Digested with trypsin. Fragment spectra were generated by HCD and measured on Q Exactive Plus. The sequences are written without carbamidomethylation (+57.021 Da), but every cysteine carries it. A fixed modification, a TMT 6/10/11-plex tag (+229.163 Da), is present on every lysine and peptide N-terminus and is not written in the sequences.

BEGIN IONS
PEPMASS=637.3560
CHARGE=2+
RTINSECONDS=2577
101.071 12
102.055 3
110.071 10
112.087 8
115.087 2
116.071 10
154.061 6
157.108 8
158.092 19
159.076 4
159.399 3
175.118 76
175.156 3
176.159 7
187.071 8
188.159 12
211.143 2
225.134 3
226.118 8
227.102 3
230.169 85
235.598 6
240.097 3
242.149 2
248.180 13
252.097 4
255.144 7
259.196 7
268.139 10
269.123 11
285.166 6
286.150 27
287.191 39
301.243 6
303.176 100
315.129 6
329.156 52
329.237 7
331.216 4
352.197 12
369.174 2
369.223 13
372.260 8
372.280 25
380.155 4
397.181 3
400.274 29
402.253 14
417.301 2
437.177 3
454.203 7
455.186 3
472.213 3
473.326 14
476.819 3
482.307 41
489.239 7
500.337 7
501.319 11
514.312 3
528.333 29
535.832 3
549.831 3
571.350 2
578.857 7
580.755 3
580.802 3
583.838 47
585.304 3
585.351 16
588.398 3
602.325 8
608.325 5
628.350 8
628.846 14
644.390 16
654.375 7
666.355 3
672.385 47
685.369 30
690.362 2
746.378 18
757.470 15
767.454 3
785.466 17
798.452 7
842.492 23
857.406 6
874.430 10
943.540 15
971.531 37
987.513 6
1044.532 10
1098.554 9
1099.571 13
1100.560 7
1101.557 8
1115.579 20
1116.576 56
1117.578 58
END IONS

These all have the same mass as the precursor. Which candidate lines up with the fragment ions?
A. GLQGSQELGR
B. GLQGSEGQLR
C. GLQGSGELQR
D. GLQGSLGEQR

Candidate D.

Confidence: confident, 99%
Peak identities: 101.07 -> immonium Q | 102.06 -> immonium E | 112.09 -> immonium R-17 | 157.11 -> y1-18 | 158.09 -> y1-17 | 159.08 -> int. GE-28 | 175.12 -> y1 | 187.07 -> int. GE | 230.17 -> cleaved tag | 242.15 -> int. LQ | 259.20 -> a1 | 285.17 -> y2-18 | 286.15 -> y2-17 | 287.19 -> b1 | 303.18 -> y2 | 315.13 -> int. GEQ | 372.28 -> a2 | 400.27 -> b2 | 472.21 -> y4-17 | 489.24 -> y4 | 500.34 -> a3 | 528.33 -> b3 | 585.30 -> y5-17 | 585.35 -> b4 | 602.33 -> y5 | 628.35 -> precursor-18^2+ | 628.85 -> precursor-17^2+ | 644.39 -> a5 | 654.38 -> b5-18 | 672.39 -> b5 | 746.38 -> y7 | 757.47 -> a6 | 767.45 -> b6-18 | 785.47 -> b6 | 842.49 -> b7 | 857.41 -> y8-17 | 874.43 -> y8 | 943.54 -> a8 | 971.53 -> b8 | 987.51 -> y9